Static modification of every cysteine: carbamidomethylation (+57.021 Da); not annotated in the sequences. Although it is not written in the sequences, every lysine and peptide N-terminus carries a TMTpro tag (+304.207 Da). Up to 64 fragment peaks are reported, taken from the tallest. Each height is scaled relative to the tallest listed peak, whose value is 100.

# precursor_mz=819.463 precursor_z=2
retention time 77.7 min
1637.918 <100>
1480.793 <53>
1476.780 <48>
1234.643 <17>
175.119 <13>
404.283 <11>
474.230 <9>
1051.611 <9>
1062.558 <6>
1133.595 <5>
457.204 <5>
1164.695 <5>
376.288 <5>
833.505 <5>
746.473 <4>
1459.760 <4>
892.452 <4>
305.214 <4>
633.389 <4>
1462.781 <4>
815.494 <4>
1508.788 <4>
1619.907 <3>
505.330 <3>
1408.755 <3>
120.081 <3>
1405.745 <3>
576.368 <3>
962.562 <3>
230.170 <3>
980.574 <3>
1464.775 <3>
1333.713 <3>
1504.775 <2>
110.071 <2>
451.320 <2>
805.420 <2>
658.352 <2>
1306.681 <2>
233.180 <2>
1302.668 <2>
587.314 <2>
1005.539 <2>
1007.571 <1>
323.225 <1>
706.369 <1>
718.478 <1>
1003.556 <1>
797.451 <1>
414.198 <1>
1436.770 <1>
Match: VTAGISFAIPSDR, 0.99
Mods: only the fixed ones
Monoisotopic mass: 1636.9109 Da
Intensity explained: 61%
Annotated peaks: 175.12 -> y1, 474.23 -> y4, 587.31 -> y5, 658.35 -> y6, 805.42 -> y7, 892.45 -> y8, 1005.54 -> y9, 1062.56 -> y10, 1133.60 -> y11, 1234.64 -> y12, 404.28 -> b1, 505.33 -> b2, 576.37 -> b3, 633.39 -> b4, 746.47 -> b5, 833.51 -> b6, 980.57 -> b7, 1051.61 -> b8, 1164.70 -> b9, 457.20 -> y4-NH3, 815.49 -> b6-H2O, 962.56 -> b7-H2O, 376.29 -> a1, 718.48 -> a5, 1637.92 -> precursor, 120.08 -> imm F, 305.21 -> intact tag

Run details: Sample species: Rattus norvegicus. Recorded for this sample: material: hippocampus; time: aged (70 weeks old at start); tmt mix: ethanol gavage and water gavage rats; fraction: 10. Proteolysis: trypsin. Acquisition was done on Q Exactive HF.